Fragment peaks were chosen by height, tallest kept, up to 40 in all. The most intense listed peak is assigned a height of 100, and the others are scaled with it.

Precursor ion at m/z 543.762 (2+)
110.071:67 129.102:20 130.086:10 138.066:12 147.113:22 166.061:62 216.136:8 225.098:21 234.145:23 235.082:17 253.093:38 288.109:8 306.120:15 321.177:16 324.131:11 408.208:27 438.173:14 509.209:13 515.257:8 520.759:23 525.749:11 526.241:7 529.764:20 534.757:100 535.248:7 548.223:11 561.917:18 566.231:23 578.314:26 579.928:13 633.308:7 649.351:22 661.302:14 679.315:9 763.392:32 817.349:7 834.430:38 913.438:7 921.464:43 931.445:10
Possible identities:
#1 (+27.99)-HSANAGLSSSK - fairly confident, 90%
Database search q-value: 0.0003 | Measured neutral mass: 1085.509 Da | Order not fixed by the main ion series: none
Marked peaks:
110.071 67 imm H
129.102 20 y1-18
130.086 10 y1-17
138.066 12 a1
147.113 22 y1
166.061 62 b1
216.136 8 y2-18
225.098 21 a2
234.145 23 y2
235.082 17 b2-18
253.093 38 b2
288.109 8 ?
306.120 15 b3-18
321.177 16 y3
324.131 11 b3
408.208 27 y4
438.173 14 b4
509.209 13 b5
515.257 8 ?
520.759 23 ?
525.749 11 ?
526.241 7 ?
529.764 20 ?
534.757 100 parent-18(2+)
535.248 7 parent-17(2+)
548.223 11 b6-18
561.917 18 ?
566.231 23 b6
578.314 26 y6
579.928 13 ?
633.308 7 ?
649.351 22 y7
661.302 14 b7-18
679.315 9 b7
763.392 32 y8
817.349 7 ?
834.430 38 y9
913.438 7 ?
921.464 43 y10
931.445 10 ?

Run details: The biological source of the sample is Saccharomyces cerevisiae. Sample conditions: material: mitochondria. Digestion: trypsin. Measured on Orbitrap Exploris 480.